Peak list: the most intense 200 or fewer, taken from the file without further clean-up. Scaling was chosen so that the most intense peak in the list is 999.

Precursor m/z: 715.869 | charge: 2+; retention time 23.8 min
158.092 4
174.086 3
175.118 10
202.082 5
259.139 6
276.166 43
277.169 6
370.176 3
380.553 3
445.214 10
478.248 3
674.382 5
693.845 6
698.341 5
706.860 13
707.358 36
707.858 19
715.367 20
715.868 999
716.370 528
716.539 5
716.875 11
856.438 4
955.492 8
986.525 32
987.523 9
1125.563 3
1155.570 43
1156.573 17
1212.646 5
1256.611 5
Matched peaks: 175.12 (y1); 276.17 (y2); 674.38 (y6); 986.53 (y9); 202.08 (b2); 445.21 (b4); 955.49 (b9); 478.25 (b9^2+); 1155.57 (b11); 1256.61 (b12); 158.09 (y1-17); 259.14 (y2-17); 370.18 (b7-18^2+); 174.09 (a2); 706.86 (parent-18^2+); 707.36 (parent-17^2+); 715.87 (parent^2+); 277.17 (y2 iso1); 707.86 (parent-17^2+ iso1); 716.37 (parent^2+ iso1); 716.88 (parent^2+ iso2); 987.52 (y9 iso1); 1156.57 (b11 iso1)
Proposed sequence: NSSRPSQVVAETR, 99%
PTMs: none | Calculated mass: 1429.7274 Da | Neutral mass: 1429.723 Da | Order taken from the database: N1-S2, S3-R4, P5-Q7, A10-E11

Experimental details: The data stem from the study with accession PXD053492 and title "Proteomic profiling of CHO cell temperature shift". The sample comes from Cricetulus griseus. Conditions of this sample: strain: CHO-K1 (monoclonal antibody producing); material: cells; medium: SFM-II; treatment: temperature shift to 31 °C. Protease for the digest: trypsin. Data were collected with HCD fragmentation on Orbitrap Eclipse.